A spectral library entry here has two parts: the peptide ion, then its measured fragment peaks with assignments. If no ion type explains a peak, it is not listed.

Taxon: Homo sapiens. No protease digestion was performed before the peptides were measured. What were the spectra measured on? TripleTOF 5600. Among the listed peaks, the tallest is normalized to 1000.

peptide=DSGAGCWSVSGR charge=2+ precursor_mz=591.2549
979.4370, 196 = y10;
922.4290, 206 = y9;
851.3820, 1000 = y8;
833.3770, 66 = y8-H2O;
794.3680, 291 = y7;
691.3530, 570 = y6;
582.2560, 56 = precursor-H2O²⁺;
505.2730, 559 = y5;
491.1630, 77 = b6;
490.2270, 80 = y10²⁺;
481.2280, 36 = y10-H2O²⁺;
418.2380, 168 = y4;
388.1490, 81 = b5;
370.1380, 38 = b5-H2O;
331.1240, 177 = b4;
319.1750, 287 = y3;
313.1130, 77 = b4-H2O;
303.1300, 45 = a4;
302.1460, 96 = y3-NH3;
260.0870, 364 = b3;
242.0770, 513 = b3-H2O;
232.1420, 89 = y2;
216.0990, 34 = int. SGA;
203.0670, 97 = b2;
185.0560, 210 = b2-H2O;
175.1190, 49 = y1;
175.0720, 96 = a2;
159.0920, 88 = imm. W
Probability: 99%

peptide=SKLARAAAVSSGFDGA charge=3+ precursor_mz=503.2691
1418.7310, 222 = b15;
1361.7271, 817 = b14;
1246.6870, 422 = b13;
1229.6760, 104 = b13-NH3;
1099.6240, 795 = b12;
1081.6180, 259 = b12-H2O;
868.5350, 230 = b9;
840.5460, 240 = a9;
769.4700, 259 = b8;
741.4760, 178 = a8;
698.4310, 96 = b7;
448.1780, 109 = y5-H2O;
407.1550, 137 = int. SGFD;
262.1050, 165 = y3;
244.0970, 123 = y3-H2O;
216.1310, 137 = b2;
147.0760, 654 = y2;
120.0810, 1000 = imm. F
Probability: 99%

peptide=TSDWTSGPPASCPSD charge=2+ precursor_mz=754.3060
1190.4890, 116 = b12;
1172.4650, 130 = b12-H2O;
1069.4780, 96 = b11-H2O;
1000.4260, 109 = b10;
917.3710, 121 = y10;
830.3390, 121 = y9;
773.3200, 360 = y8;
735.2900, 115 = b7;
717.2820, 127 = b7-H2O;
678.2810, 111 = b6;
676.2590, 120 = y7;
573.2340, 102 = b5-H2O;
456.1900, 242 = int. PPASC;
421.1360, 202 = y4;
318.1330, 1000 = y3;
266.1530, 138 = int. PPA;
242.1160, 232 = int. SGP;
221.0770, 161 = y2;
203.0680, 130 = y2-H2O;
159.0920, 235 = imm. W
Probability: 99%

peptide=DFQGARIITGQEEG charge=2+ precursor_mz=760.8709
1316.6530, 429 = b12;
1258.6300, 156 = y12;
1187.6100, 883 = b11;
1159.6140, 203 = a11;
1130.5740, 249 = y11;
1059.5590, 220 = b10;
1055.5389, 154 = y10-H2O;
1002.5440, 554 = b9;
1002.5260, 458 = y9;
974.5390, 250 = a9;
901.4870, 1000 = b8;
873.4890, 400 = a8;
788.4060, 188 = b7;
675.3270, 206 = b6;
620.2540, 301 = y6;
444.1720, 180 = y4-H2O;
391.1610, 173 = b3;
316.1150, 167 = y3-H2O;
235.1050, 550 = a2;
187.0710, 414 = y2-H2O;
120.0810, 188 = imm. F
Probability: 99%